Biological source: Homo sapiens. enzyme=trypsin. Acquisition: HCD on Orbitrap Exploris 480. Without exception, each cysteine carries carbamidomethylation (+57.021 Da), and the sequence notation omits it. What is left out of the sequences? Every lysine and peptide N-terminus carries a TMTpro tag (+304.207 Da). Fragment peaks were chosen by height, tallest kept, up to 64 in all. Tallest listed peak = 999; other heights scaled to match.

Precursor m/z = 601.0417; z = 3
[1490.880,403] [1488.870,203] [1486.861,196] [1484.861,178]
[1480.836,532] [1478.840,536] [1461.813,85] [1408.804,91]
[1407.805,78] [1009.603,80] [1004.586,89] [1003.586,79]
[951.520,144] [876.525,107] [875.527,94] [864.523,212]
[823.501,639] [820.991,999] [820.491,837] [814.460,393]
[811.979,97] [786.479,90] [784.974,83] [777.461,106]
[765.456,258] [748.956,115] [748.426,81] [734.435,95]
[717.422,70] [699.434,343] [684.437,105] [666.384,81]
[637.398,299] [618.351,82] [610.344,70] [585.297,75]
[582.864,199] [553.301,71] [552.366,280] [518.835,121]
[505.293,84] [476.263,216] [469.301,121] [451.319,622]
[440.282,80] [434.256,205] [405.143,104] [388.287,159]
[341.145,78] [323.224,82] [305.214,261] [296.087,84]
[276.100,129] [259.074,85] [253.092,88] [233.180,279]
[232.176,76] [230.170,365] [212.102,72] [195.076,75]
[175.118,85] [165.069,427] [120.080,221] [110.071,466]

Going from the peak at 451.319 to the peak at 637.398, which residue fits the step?
The gap comes to 186.079. The residue that fits is tryptophan (W), residue mass 186.079.

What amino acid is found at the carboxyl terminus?
Lysine, written K.

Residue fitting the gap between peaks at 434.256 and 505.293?
The separation is 71.037, consistent with alanine (A) at residue mass 71.037.

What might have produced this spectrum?
EAKVQWK (99%)

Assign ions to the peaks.
305.21 intact tag, 434.26 b1, 451.32 y1, 469.30 b3++, 505.29 b2, 518.84 b4++, 582.86 b5++, 637.40 y2, 684.44 y6++, 748.43 y3-NH3, 765.46 y3, 864.52 y4